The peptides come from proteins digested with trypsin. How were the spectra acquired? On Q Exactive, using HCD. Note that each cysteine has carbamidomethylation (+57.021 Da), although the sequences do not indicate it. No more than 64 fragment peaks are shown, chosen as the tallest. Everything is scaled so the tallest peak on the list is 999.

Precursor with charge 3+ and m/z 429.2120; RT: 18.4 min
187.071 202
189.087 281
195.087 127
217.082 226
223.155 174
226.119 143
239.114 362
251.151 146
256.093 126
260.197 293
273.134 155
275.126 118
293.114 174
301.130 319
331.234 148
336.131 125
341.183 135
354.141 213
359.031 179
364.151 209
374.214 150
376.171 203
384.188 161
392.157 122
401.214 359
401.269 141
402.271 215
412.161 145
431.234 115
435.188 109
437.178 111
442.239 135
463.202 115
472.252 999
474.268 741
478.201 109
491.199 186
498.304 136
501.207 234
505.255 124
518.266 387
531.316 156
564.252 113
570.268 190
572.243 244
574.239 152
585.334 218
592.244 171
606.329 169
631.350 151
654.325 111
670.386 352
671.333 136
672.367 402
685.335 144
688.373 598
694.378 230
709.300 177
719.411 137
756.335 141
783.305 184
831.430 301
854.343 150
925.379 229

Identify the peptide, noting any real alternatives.
1) TDTHHYEAALK, probability 98%

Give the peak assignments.
a2 = 189.087, b2 = 217.082, y2 = 260.197, y3 = 331.234, y4 = 402.271, b4-H2O = 437.178, b8 2+ = 478.201, y5 = 531.316, a5 = 564.252, b5-H2O = 574.239, b5 = 592.244, y6 = 694.378, y7 = 831.430

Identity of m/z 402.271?
Peak at m/z 402.271, assigned y4: the last 4 residues (AALK), charge 1+.